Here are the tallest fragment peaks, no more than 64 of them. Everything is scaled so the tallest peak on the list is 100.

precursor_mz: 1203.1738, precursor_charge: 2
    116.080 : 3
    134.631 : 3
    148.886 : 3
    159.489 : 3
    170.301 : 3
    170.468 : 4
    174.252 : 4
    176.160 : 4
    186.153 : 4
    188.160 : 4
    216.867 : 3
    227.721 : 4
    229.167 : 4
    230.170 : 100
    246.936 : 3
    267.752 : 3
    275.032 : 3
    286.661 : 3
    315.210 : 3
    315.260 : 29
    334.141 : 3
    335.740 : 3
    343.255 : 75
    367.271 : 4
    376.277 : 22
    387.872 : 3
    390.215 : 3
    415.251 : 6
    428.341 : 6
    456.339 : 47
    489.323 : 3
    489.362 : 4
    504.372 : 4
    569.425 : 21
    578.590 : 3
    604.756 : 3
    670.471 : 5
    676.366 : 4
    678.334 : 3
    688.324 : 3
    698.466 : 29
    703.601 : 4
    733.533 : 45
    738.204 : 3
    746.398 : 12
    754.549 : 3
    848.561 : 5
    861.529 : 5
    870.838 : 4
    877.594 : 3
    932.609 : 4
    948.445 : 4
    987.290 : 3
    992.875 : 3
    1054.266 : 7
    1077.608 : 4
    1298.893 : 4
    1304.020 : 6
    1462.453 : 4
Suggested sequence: [+229.1629]-LLLEYTDTSYEDK[+229.1629]K[+229.1629] [99%]
Theoretical neutral mass: 2404.3346 Da
Mass error: -0.6 ppm
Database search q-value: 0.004
Neutral mass: 2404.333 Da
Stretches of unproven order: T6-D7, T8-E11
Matched peaks: 376.277 = y_1, 733.533 = y_2, 848.561 = y_3, 343.255 = b_1, 456.339 = b_2, 569.425 = b_3, 698.466 = b_4, 861.529 = b_5, 1077.608 = b_7, 315.260 = a_1, 428.341 = a_2, 670.471 = a_4, 230.170 = tag ion

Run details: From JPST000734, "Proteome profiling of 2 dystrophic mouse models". In terms of species, the sample is from Mus musculus. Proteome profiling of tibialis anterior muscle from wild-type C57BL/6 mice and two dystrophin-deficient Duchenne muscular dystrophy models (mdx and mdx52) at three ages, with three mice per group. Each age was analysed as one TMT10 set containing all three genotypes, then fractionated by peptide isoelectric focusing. Sample conditions: strain: C57BL/6 background; material: tibialis anterior muscle; health: mixed: healthy and Duchenne muscular dystrophy models; time: 80 weeks of age; multiplexed genotypes: wild type, mdx, mdx52 (3 mice each); fraction: IEF fraction 40. Proteins were subjected to digestion with trypsin. Instrument used: Q Exactive. Fragmentation used: HCD.